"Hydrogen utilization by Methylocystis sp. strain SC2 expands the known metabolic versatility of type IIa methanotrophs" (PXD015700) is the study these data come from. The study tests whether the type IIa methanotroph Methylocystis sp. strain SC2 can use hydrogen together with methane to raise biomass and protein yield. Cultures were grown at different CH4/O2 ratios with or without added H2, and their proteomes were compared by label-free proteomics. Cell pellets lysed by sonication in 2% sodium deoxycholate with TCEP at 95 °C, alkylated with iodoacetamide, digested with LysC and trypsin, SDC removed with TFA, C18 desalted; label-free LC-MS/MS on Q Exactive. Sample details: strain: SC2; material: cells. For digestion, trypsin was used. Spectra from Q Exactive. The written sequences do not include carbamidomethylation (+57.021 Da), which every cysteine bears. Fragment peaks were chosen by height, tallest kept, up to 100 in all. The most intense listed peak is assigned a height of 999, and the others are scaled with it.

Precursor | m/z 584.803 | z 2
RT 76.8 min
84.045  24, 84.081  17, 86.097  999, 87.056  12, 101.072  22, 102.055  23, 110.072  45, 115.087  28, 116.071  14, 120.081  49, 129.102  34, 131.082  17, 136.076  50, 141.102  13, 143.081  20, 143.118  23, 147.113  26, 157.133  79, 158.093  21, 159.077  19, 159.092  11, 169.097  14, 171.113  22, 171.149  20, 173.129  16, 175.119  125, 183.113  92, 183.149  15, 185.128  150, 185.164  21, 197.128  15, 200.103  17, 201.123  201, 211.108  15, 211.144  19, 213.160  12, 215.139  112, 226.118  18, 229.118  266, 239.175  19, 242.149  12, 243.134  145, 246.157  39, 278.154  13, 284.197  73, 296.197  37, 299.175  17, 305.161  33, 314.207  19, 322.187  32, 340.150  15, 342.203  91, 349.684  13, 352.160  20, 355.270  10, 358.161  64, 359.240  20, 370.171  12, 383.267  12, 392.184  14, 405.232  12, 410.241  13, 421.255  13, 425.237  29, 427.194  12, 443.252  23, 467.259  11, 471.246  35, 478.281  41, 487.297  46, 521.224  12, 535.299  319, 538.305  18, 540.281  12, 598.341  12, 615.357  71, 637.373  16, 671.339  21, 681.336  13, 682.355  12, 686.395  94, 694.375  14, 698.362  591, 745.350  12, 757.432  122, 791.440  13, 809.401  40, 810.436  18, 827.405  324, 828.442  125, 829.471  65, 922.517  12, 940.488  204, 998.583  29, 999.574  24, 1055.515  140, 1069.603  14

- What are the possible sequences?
  LDLEYGGVFR - 0.99

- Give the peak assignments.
  - 84.045: imm. E-H2O
- 86.097: imm. L/I
- 102.055: imm. E
- 120.081: imm. F
- 136.076: imm. Y
- 158.093: y1-NH3
- 175.119: y1
- 201.123: a2
- 211.108: b2-H2O
- 215.139: internal LE-CO
- 229.118: b2
- 243.134: internal LE
- 305.161: y2-NH3
- 314.207: a3
- 322.187: y2
- 340.150: internal DLE-H2O
- 342.203: b3
- 349.684: y6++
- 358.161: internal DLE
- 421.255: y3
- 443.252: a4
- 471.246: b4
- 478.281: y4
- 521.224: internal DLEY
- 535.299: y5
- 681.336: y6-NH3
- 698.362: y6
- 809.401: y7-H2O
- 827.405: y7
- 940.488: y8
- 1055.515: y9
Apparently also in the isolation window: IAVVGSGPAGLAAAQQLAR, charge 3, m/z 584.00; its peaks: b2 185.128, y2 246.157, b3 284.197, y3 359.240, b4 383.267, y4 487.297, y5 615.357, y6 686.395, y7 757.432